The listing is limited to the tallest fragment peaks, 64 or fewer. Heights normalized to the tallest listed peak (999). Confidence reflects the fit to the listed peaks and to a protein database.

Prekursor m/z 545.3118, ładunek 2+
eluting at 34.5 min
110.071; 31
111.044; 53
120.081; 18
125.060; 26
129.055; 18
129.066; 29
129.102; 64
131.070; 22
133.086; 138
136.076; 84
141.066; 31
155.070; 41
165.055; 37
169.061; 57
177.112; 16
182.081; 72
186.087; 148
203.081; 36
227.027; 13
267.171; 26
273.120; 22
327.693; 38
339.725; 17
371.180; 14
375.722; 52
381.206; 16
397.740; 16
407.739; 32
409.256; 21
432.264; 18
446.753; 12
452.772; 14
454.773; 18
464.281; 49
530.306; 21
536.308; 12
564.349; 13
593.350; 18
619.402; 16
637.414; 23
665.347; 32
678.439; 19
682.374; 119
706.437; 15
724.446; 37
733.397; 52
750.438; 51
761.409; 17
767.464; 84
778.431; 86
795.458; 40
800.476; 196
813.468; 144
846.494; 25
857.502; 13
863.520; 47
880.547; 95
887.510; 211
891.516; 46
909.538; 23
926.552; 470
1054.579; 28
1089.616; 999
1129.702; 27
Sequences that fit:
1. GQSPRRLIY: 99%
Mods: none
Monoisotopic mass: 1088.6091 Da
Error: -0.0 ppm
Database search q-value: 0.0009
Marked peaks:
182.081,y1
564.349,y4
409.256,y6²⁺
452.772,y7²⁺
186.087,b2
273.120,b3
682.374,b6
795.458,b7
454.773,b8²⁺
800.476,y6-NH3
887.510,y7-NH3
169.061,b2-NH3
665.347,b6-NH3
778.431,b7-NH3
891.516,b8-NH3
767.464,a7
536.308,p-H2O²⁺
1089.616,p
136.076,imm. Y

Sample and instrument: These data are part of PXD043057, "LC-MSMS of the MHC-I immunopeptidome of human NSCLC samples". The sample under study is from Homo sapiens. The sample: material: lung tumor tissue; clinical group: non-small cell lung carcinoma; extract: MHC class I immunoprecipitation (W6/32), eluted peptides. These peptides were analyzed without prior protease digestion. These spectra were measured on orbitrap.